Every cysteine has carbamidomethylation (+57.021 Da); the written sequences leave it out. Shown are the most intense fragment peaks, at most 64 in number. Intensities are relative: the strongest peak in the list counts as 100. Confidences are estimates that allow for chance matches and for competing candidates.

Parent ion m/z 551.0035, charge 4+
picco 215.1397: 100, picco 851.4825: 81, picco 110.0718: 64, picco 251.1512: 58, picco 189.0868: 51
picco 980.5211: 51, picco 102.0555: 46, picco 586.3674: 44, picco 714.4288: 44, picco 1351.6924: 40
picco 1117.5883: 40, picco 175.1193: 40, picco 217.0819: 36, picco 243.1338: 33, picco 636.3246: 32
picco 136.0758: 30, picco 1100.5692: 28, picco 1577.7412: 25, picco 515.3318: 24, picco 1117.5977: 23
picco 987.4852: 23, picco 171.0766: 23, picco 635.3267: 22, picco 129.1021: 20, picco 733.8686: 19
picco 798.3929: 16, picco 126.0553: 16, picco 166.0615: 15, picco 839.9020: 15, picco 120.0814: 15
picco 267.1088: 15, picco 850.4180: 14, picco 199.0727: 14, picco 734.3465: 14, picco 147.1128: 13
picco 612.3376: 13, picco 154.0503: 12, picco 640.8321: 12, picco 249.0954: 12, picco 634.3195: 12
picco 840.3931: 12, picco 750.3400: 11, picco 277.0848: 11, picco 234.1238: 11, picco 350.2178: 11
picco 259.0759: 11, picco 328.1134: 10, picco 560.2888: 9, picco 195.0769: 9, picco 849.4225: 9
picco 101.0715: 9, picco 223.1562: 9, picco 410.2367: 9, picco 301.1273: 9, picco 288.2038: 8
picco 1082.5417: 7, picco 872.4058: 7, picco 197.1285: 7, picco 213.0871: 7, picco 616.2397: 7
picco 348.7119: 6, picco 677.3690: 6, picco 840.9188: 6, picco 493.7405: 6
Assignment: LESEM(+15.99)EDAYHEHQANLLR
Confidence: very strong
Theoretical neutral mass: 2199.9855 Da | Precursor error: -0.3 ppm | Share of listed intensity explained: 63% | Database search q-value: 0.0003 | Order not shown by the fragments: L1-E2, S3-M5, N15-L16
Matched peaks: 101.0715 -> immonium Q, 102.0555 -> immonium E, 110.0718 -> immonium H, 136.0758 -> immonium Y, 175.1193 -> y1, 189.0868 -> internal ES-CO, 199.0727 -> internal ES-H2O, 215.1397 -> a2, 217.0819 -> internal ES, 243.1338 -> b2, 259.0759 -> internal EM(+15.99)-H2O, 267.1088 -> internal HE, 277.0848 -> internal EM(+15.99), 288.2038 -> y2, 515.3318 -> y4, 586.3674 -> y5, 640.8321 -> y10 2+, 714.4288 -> y6, 733.8686 -> y12 2+, 798.3929 -> y13 2+, 851.4825 -> y7, 980.5211 -> y8, 1100.5692 -> y9-NH3, 1117.5883 -> y9, 1351.6924 -> y11, 1577.7412 -> y13-H2O

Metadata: The sample was obtained from Rattus norvegicus. Neurons lysed in NP-40 buffer; overnight immunoprecipitation with anti-PRG1 or IgG isotype control, protein A/G beads, Laemmli elution, SDS-PAGE; LC-MS/MS on Q Exactive HF-X. Recorded for this sample: material: primary hippocampal neurons, immunoprecipitate; time: 10 days in vitro. Digestion protease: trypsin. Which instrument? Q Exactive HF-X. Fragment m/z values are singly charged equivalents where a charge could be assigned, and as recorded otherwise.